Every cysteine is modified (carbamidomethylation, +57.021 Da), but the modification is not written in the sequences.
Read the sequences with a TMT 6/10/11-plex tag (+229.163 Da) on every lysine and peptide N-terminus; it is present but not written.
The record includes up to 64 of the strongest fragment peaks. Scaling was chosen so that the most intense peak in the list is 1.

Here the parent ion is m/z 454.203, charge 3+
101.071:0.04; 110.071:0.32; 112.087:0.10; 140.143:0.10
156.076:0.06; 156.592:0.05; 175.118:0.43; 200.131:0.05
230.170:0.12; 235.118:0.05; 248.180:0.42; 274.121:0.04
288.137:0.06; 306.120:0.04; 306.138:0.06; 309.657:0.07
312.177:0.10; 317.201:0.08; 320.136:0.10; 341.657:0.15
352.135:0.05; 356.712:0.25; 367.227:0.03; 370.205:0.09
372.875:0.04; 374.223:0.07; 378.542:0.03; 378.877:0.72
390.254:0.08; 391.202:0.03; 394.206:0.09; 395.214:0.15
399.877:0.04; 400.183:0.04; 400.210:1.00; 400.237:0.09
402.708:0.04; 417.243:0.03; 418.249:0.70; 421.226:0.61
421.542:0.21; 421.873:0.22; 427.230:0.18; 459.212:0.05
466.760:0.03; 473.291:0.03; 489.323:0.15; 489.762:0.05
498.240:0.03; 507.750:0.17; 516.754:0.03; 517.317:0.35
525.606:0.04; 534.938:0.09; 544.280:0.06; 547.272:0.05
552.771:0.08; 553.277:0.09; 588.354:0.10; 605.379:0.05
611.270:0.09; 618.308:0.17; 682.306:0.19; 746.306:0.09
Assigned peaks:
175.118 → y1 +R
312.177 → y2 +H
156.592 → y2++
459.212 → y3 +M[Oxidation]
317.201 → b1 +S
418.249 → b2 +T
517.317 → b3 +V
588.354 → b4 +A
395.214 → y3-CH4SO
746.306 → y6-H3PO4
400.237 → b2-H2O
390.254 → a2
489.323 → a3
421.542 → precursor-H3PO4+++
110.071 → H immonium
112.087 → R-NH3 immonium
230.170 → cleaved tag
421.873 → precursor-H3PO4+++ iso1
Peptide call: STVAS[Phospho]M[Oxidation]M[Oxidation]HR (confidence 99%)
Monoisotopic mass: 1359.5879 Da
Matched intensity: 36%
Cleavages seen: 7 of 8
Precursor neutral mass: 1359.587 Da

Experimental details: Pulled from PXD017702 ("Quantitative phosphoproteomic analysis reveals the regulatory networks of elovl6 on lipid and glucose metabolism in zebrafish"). organism=Danio rerio. The digestion used trypsin. For these measurements the instrument was Q Exactive Plus and fragmentation was done by HCD.